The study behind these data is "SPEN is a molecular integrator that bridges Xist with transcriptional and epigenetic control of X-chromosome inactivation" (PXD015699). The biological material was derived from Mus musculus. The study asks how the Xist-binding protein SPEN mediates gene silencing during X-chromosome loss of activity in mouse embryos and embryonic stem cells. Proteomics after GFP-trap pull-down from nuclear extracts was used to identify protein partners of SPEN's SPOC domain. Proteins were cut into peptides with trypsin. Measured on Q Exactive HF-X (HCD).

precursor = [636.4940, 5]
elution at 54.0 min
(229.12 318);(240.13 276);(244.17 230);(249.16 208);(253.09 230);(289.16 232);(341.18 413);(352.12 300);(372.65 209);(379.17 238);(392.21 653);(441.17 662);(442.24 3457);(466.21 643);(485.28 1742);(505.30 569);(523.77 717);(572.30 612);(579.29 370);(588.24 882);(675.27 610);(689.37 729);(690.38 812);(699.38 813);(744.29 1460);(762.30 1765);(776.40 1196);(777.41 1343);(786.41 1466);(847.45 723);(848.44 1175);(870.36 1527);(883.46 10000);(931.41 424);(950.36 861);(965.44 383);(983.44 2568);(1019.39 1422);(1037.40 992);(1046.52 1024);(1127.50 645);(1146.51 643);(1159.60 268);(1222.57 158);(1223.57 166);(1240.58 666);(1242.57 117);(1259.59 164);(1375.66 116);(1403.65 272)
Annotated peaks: int(ID) 229.12, int(DH) 253.09, b7-H2O^2+ 372.65, int(PSGH) 379.17, y4 392.21, b4 441.17, y9^2+ 442.24, y5 505.30, y10^2+ 523.77, int(PSGHLS) 579.29, b5 588.24, b6 675.27, y7 699.38, b7-H2O 744.29, b7 762.30, y8 786.41, y9 883.46, b9 950.36, b10-H2O 1019.39, b10 1037.40, y10 1046.52, y11 1159.60
ID: TSDHFSSMGSIDSLDHSSQLYPSGHLSSAK (very likely, 90%)
Elemental formula: C134H204N38O50S; Precursor error: +0.8 ppm; Share of listed intensity explained: 61%; From protein: Protein Shroom2 (Shroom2, A2ALU4); Organism: Mus musculus; Measured neutral mass: 3177.434 Da; Residues whose order the peaks leave open: T1-H4, M8-G9, I11-Q19, G24-H25, S27-K30